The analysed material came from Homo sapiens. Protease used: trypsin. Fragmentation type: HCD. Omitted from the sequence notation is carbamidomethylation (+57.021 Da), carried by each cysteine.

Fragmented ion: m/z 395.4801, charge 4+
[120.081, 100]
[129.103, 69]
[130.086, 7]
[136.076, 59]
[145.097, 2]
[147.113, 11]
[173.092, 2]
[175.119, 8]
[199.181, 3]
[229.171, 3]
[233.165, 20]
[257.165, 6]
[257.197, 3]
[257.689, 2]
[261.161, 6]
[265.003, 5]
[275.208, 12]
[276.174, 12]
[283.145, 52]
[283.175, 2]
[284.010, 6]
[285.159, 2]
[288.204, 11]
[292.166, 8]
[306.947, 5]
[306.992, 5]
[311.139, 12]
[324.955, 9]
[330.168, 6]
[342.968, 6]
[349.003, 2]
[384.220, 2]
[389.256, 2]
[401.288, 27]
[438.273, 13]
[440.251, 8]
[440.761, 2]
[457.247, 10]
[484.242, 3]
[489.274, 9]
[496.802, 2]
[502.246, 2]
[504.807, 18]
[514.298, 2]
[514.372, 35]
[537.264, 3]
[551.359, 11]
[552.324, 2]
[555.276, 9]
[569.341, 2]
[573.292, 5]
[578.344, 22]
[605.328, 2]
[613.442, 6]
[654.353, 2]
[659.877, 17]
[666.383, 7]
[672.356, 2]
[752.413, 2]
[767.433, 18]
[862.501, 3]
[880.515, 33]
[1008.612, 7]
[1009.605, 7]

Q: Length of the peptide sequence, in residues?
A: The peptide is 12 residues long.

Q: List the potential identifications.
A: LFYFKLTDLYKK
Match confidence: secure, 99%

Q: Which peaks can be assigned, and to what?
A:
mz,ion
120.081,immonium F
129.103,y1-H2O
130.086,y1-NH3
136.076,immonium Y
147.113,y1
233.165,a2
257.197,y2-H2O
261.161,b2
275.208,y2
276.174,internal FK
283.145,internal FY-CO
292.166,internal YK
311.139,internal FY
330.168,internal LTD
384.220,y6++
389.256,internal FKL
438.273,y3
440.251,y10+++
440.761,y7++
489.274,y11+++
504.807,y8++
551.359,y4
569.341,y9-H2O++
578.344,y9++
659.877,y10++
666.383,y5
767.433,y6
862.501,y7-H2O
880.515,y7
1008.612,y8

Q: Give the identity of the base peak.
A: The identity of the m/z 120.081 peak is immonium F: the immonium ion of phenylalanine.

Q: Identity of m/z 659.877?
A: The ion at m/z 659.877 is y10++, corresponding to the last 10 residues (YFKLTDLYKK), charge 2+.

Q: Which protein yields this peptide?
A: Cryptochrome-1 (CRY1, Q16526), residues 264 to 275.

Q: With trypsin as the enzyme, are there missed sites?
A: The number of missed sites is 2: after K5 and K11.